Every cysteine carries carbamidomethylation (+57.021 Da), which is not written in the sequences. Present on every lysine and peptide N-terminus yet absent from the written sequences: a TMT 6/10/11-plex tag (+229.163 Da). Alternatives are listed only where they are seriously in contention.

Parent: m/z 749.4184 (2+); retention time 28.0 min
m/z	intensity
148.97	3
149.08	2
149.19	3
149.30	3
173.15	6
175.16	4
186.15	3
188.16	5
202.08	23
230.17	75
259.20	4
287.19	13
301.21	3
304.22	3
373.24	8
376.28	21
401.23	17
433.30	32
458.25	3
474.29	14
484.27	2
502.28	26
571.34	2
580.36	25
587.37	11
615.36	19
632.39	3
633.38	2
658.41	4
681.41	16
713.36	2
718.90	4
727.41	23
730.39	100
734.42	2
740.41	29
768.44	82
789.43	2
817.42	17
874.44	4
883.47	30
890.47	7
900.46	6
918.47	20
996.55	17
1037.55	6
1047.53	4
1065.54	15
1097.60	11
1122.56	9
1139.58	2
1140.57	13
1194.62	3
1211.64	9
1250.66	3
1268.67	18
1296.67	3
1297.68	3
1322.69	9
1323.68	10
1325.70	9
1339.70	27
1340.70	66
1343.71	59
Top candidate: GNTLDSTFGK (confidence 99%)
Precursor error: -1.2 ppm
Explained intensity: 66%
Residues the ladder does not order: none
Peaks accounted for: 230.17: tag ion, 259.20: a1, 287.19: b1, 373.24: a2, 376.28: y1, 401.23: b2, 433.30: y2, 474.29: a3, 484.27: b3-H2O, 502.28: b3, 580.36: y3, 587.37: a4, 615.36: b4, 681.41: y4, 713.36: b5-NH3, 730.39: b5, 740.41: precursor-H2O++, 768.44: y5, 789.43: a6, 817.42: b6, 883.47: y6, 890.47: a7, 900.46: b7-H2O, 918.47: b7, 996.55: y7, 1037.55: a8, 1047.53: b8-H2O, 1065.54: b8, 1097.60: y8, 1122.56: b9, 1194.62: y9-NH3, 1211.64: y9

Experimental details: The sample was taken from Chryseobacterium sp. P567. The sample: strain: WX1; material: cells; time: 24 h; medium: doxycycline degradation medium. Peptides were generated by digestion with trypsin. Which instrument and fragmentation? Orbitrap Exploris 480 and HCD.